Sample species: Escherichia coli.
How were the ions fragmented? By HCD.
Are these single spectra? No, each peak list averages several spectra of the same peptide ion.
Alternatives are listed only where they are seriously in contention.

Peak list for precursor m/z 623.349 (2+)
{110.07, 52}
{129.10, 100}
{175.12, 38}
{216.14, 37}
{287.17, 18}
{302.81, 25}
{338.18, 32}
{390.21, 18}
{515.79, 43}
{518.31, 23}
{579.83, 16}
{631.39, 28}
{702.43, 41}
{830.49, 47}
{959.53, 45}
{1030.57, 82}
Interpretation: SKAEQALKQSR, probability 0.99
Intensity explained: 68%; Species: Escherichia coli; Order not shown by the fragments: Q9-S10
Peak labels:
m/z 175.12: y1
m/z 216.14: b2
m/z 287.17: b3
m/z 390.21: y3
m/z 515.79: y9^2
m/z 518.31: y4
m/z 579.83: y10^2
m/z 631.39: y5
m/z 702.43: y6
m/z 830.49: y7
m/z 959.53: y8
m/z 1030.57: y9